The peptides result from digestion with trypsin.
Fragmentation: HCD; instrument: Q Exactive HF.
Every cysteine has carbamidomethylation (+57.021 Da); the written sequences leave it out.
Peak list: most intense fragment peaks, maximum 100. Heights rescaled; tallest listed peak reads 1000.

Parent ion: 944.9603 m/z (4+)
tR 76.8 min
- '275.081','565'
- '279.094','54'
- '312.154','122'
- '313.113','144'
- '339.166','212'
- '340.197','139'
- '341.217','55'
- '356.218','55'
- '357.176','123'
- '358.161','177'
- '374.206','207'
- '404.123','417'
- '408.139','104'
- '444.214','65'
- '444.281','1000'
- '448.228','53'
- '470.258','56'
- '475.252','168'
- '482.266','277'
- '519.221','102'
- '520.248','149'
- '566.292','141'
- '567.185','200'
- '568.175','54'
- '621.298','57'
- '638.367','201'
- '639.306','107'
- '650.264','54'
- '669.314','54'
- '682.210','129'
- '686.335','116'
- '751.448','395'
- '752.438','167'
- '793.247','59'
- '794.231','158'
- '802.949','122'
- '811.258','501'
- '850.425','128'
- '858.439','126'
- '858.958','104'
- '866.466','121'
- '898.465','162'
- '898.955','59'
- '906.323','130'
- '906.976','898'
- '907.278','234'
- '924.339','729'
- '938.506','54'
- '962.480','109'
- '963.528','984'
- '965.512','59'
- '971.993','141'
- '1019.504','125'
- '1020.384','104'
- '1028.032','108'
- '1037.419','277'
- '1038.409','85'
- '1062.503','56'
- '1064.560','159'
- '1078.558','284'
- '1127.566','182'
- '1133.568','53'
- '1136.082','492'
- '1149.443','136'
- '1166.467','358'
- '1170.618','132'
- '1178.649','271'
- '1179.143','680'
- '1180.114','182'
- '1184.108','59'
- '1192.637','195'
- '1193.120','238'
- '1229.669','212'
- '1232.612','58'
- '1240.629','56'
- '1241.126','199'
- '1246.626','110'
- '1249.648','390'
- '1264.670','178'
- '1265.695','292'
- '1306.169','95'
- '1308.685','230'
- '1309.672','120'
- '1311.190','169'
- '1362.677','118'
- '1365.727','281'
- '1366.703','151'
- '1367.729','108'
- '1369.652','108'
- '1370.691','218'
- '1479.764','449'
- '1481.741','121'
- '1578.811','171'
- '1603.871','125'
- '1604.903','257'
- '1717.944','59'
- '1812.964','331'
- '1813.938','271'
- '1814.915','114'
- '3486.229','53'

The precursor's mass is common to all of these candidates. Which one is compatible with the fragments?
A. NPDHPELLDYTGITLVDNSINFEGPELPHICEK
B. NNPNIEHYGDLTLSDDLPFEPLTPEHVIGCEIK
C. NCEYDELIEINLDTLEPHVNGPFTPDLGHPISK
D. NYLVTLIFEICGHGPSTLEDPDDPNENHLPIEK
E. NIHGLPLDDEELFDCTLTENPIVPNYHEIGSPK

Option C, NCEYDELIEINLDTLEPHVNGPFTPDLGHPISK. Match counts for b and y ions: 1 for A, 0 for B, 29 for C, 1 for D and 1 for E.

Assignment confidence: 0.99
Peak assignments:
m/z 275.081: b2
m/z 339.166: int. EIN-H2O
m/z 341.217: int. INL
m/z 356.218: int. ELI
m/z 357.176: int. EIN
m/z 358.161: int. DEL
m/z 404.123: b3
m/z 408.139: int. EYD
m/z 444.281: y4
m/z 448.228: int. PHVN
m/z 470.258: int. IEIN
m/z 482.266: y9++
m/z 520.248: int. PDLGH
m/z 567.185: b4
m/z 638.367: y6
m/z 682.210: b5
m/z 751.448: y7
m/z 793.247: b6-H2O
m/z 794.231: b6-NH3
m/z 811.258: b6
m/z 858.439: y16++
m/z 866.466: y8
m/z 898.465: y17-NH3++
m/z 906.323: b7-H2O
m/z 906.976: y17++
m/z 924.339: b7
m/z 962.480: y18-H2O++
m/z 963.528: y9
m/z 1019.504: y19-NH3++
m/z 1020.384: b8-NH3
m/z 1028.032: y19++
m/z 1037.419: b8
m/z 1064.560: y10
m/z 1078.558: y20++
m/z 1127.566: y21-NH3++
m/z 1136.082: y21++
m/z 1149.443: b9-NH3
m/z 1166.467: b9
m/z 1184.108: y22-NH3++
m/z 1192.637: y22++
m/z 1240.629: y23-H2O++
m/z 1241.126: y23-NH3++
m/z 1249.648: y23++
m/z 1306.169: y24++
m/z 1308.685: y12
m/z 1365.727: y13
m/z 1370.691: y25++
m/z 1479.764: y14
m/z 1578.811: y15
m/z 1812.964: y17